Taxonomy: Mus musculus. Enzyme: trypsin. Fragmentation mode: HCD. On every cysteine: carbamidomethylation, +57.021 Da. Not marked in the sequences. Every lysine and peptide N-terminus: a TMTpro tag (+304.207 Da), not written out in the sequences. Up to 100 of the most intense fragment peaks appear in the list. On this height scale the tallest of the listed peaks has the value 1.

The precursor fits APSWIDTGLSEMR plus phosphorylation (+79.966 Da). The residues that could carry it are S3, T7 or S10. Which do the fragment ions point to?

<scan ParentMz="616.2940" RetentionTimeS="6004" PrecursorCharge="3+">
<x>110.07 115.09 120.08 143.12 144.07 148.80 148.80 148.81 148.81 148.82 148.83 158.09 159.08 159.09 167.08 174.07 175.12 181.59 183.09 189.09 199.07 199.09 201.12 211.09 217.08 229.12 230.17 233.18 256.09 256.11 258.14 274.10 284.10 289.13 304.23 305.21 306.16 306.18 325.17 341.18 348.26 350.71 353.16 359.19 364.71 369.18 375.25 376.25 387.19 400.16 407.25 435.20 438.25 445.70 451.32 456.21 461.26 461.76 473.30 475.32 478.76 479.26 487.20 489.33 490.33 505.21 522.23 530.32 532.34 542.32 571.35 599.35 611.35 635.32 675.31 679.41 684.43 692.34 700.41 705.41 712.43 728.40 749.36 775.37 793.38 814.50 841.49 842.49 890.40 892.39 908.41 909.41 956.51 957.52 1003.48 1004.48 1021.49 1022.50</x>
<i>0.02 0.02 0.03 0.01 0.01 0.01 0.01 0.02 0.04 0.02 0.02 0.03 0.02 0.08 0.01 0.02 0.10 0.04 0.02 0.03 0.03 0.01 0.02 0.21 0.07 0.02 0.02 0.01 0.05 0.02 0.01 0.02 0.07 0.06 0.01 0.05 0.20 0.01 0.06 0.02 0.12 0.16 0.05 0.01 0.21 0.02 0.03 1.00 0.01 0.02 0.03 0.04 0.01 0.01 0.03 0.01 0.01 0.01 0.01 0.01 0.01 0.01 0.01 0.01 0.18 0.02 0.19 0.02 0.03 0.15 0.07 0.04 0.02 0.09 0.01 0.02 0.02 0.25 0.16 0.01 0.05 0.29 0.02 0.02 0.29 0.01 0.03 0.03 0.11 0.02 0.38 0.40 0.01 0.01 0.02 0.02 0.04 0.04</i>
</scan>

S3 fits y7 at 793.38, y8 at 908.41 and y9 at 1021.49; the alternative, T7, fails to. A fit to y6 at 692.34, y7 at 793.38 and y8 at 908.41 is obtained with S3 and not with S10. The answer is S3, corresponding to APS[Phospho]WIDTGLSEMR.

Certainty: 99%
Explained peaks: 175.12 y1, 306.16 y2, 435.20 y3, 522.23 y4, 635.32 y5, 692.34 y6, 793.38 y7, 908.41 y8, 1021.49 y9, 376.25 b1, 473.30 b2, 158.09 y1-NH3, 289.13 y2-NH3, 505.21 y4-NH3, 675.31 y6-NH3, 775.37 y7-H2O, 890.40 y8-H2O, 445.70 y8-H2O^2, 1003.48 y9-H2O, 542.32 b3-H3PO4, 728.40 b4-H3PO4, 841.49 b5-H3PO4, 956.51 b6-H3PO4, 348.26 a1, 159.08 internal TG, 189.09 internal DT-CO, 199.07 internal DT-H2O, 201.12 internal LS, 217.08 internal DT, 229.12 internal ID, 256.09 internal DTG-H2O, 258.14 internal GLS, 274.10 internal DTG, 359.19 internal TGLS, 387.19 internal IDTG, 159.09 imm. W, 305.21 cleaved tag, 842.49 b5-H3PO4 13C, 909.41 y8 13C, 957.52 b6-H3PO4 13C, 1004.48 y9-H2O 13C, 1022.50 y9 13C